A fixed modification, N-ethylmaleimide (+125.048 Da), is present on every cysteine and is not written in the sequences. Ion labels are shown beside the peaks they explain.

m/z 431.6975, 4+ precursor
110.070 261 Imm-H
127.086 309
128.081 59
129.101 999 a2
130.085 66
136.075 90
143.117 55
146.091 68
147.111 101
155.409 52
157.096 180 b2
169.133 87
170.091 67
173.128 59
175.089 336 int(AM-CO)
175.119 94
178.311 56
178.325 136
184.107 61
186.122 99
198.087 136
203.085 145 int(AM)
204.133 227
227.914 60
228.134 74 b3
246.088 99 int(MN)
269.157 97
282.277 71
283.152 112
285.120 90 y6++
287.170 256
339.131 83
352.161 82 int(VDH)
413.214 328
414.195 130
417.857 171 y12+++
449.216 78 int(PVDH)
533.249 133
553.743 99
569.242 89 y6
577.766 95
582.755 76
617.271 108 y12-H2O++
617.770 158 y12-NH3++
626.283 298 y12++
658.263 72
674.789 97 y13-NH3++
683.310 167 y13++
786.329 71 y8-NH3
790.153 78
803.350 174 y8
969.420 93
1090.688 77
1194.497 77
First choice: GVAMNPVDHPHGGGNHQ (90%)
Formula: C71H106N26O23S; Calculated mass: 1722.7645 Da; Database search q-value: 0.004; Precursor neutral mass: 1722.761 Da; Order taken from the database: G1-V2, P6-H9, P10-H11, G12-Q17

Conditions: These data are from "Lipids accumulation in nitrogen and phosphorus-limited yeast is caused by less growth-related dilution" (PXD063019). Species in the dataset: Yarrowia lipolytica and Rhodotorula toruloides. Sample details: strain: IFO0880; material: cells; method: label-free data-dependent acquisition, Orbitrap Fusion Lumos. The proteins underwent trypsin digestion. Fragmentation by HCD.